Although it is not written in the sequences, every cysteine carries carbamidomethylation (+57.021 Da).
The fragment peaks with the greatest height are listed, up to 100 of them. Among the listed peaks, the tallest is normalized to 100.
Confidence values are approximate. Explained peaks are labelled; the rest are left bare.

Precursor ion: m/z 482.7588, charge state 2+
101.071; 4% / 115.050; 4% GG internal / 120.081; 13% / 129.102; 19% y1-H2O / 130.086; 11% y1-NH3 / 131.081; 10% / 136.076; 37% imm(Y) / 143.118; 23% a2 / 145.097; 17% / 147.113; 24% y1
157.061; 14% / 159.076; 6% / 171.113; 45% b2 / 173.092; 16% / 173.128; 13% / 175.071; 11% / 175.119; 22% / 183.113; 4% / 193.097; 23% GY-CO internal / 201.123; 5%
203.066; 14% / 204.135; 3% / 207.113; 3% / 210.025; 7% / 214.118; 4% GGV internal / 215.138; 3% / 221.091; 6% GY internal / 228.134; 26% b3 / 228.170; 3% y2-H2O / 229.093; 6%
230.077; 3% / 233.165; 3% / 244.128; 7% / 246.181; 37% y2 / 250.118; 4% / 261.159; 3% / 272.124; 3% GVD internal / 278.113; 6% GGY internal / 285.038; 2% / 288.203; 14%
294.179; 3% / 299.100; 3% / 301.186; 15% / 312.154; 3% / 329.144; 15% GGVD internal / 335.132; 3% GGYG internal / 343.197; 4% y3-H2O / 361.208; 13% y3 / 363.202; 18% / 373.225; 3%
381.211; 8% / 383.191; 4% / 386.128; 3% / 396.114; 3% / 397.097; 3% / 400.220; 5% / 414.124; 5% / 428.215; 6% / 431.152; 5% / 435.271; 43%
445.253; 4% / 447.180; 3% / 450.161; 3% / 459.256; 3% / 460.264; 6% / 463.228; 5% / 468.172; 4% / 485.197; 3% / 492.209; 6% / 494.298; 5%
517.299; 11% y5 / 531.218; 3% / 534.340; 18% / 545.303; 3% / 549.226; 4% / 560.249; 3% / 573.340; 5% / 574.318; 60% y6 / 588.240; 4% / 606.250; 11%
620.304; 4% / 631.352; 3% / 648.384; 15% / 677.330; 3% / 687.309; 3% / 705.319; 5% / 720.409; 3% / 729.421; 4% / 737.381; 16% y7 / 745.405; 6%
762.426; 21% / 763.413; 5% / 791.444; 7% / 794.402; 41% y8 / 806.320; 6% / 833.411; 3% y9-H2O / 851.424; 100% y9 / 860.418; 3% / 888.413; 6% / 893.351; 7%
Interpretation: LGGYGGVDVK (confidence 99%)
PTMs: none; Monoisotopic mass: 963.5025 Da; Share of listed intensity explained: 50%; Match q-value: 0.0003; From protein: Uncharacterized protein (AXG93_2584s1480, A0A176VGN8); Measured neutral mass: 963.503 Da; Residues whose order the peaks leave open: G6-V7
Probable co-eluting peptide: SDNNVFLR, 2+, precursor 482.74. Ions: y1 (175.12), b2 (203.07), y2 (288.20), b4 (431.15), y3 (435.27), y4 (534.34), y5 (648.38), y6 (762.43)

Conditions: Material from Marchantia polymorpha was analysed. Digestion of the proteins employed trypsin. The fragmentation method was HCD, and the measurements were made on Q Exactive Plus.